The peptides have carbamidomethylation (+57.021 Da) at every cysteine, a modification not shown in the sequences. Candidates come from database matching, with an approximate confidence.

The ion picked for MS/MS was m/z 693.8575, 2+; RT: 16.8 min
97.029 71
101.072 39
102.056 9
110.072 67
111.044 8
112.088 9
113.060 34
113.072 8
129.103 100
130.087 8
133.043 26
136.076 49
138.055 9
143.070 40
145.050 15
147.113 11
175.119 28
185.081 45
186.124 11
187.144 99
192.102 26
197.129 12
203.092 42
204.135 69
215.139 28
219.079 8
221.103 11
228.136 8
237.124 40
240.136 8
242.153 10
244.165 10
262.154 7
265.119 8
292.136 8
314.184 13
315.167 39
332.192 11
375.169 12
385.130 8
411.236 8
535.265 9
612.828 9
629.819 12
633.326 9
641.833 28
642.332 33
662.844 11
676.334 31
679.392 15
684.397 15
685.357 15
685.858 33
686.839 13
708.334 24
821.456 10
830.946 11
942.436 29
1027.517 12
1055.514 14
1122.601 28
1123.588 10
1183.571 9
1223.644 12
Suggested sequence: YTGTERPHLQGK
Probability correct: 0.99
Alternative assignments: n/a
Formula: C60H95N19O19
Explained intensity: 43%
Backbone bonds with an ion: 7 of 11
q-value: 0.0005
Neutral mass: 1385.700 Da
Stretches of unproven order: G3-R6, P7-H8
Assigned peaks: y1 = 147.11 | y2 = 204.14 | y3 = 332.19 | y6 = 679.39 | y10 = 1122.60 | y11 = 1223.64 | b2 = 265.12 | b6 = 708.33 | b8 = 942.44 | b9 = 1055.51 | b10 = 1183.57 | y1-H2O = 129.10 | y1-NH3 = 130.09 | y2-H2O = 186.12 | y3-H2O = 314.18 | y3-NH3 = 315.17 | a2 = 237.12 | parent-NH3^2+ = 685.36 | imm. Q = 101.07 | imm. E = 102.06 | imm. H = 110.07 | imm. R-NH3 = 112.09 | imm. Y = 136.08

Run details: Proteins were cut into peptides with trypsin. MS instrument: Q Exactive HF | fragmentation: HCD.